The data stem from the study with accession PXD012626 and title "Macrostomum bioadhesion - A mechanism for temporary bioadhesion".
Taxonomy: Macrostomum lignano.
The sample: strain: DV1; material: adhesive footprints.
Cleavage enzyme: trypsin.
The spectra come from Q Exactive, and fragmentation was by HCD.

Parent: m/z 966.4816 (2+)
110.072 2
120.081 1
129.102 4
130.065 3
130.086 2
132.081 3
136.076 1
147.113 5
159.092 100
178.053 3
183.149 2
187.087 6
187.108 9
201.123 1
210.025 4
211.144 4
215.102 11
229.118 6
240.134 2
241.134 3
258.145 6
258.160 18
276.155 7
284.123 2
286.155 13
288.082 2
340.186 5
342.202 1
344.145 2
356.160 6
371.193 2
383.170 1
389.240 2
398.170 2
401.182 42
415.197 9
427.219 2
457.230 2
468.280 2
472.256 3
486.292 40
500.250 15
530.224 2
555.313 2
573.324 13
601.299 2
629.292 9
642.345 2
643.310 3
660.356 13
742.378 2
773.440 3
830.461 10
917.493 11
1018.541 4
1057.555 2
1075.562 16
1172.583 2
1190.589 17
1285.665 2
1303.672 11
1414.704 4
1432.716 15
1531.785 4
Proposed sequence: DVWVELDGTSGLSSPLEK, 99%
Mods: none | Calculated monoisotopic mass: 1930.9524 Da | Mass error: -1.9 ppm | Matched intensity: 90% | Measured neutral mass: 1930.949 Da | Residues whose order the peaks leave open: D1-V2
Fragment ions:
110.072 2 ?
120.081 1 ?
129.102 4 y1-H2O
130.065 3 ?
130.086 2 y1-NH3
132.081 3 ?
136.076 1 ?
147.113 5 y1
159.092 100 W immonium
178.053 3 ?
183.149 2 int(PL-CO)
187.087 6 ?
187.108 9 a2
201.123 1 int(LS)
210.025 4 ?
211.144 4 int(PL)
215.102 11 b2
229.118 6 int(VE)
240.134 2 ?
241.134 3 ?
258.145 6 y2-H2O
258.160 18 int(VW-CO)
276.155 7 y2
284.123 2 ?
286.155 13 int(VW)
288.082 2 ?
340.186 5 int(PLE)
342.202 1 int(VEL)
344.145 2 ?
356.160 6 ?
371.193 2 ?
383.170 1 b3-H2O
389.240 2 y3
398.170 2 ?
401.182 42 b3
415.197 9 int(WVE)
427.219 2 int(SPLE)
457.230 2 int(VELD)
468.280 2 y4-H2O
472.256 3 a4
486.292 40 y4
500.250 15 b4
530.224 2 ?
555.313 2 y5-H2O
573.324 13 y5
601.299 2 a5
629.292 9 b5
642.345 2 y6-H2O
643.310 3 ?
660.356 13 y6
742.378 2 b6
773.440 3 y7
830.461 10 y8
917.493 11 y9
1018.541 4 y10
1057.555 2 y11-H2O
1075.562 16 y11
1172.583 2 y12-H2O
1190.589 17 y12
1285.665 2 y13-H2O
1303.672 11 y13
1414.704 4 y14-H2O
1432.716 15 y14
1531.785 4 y15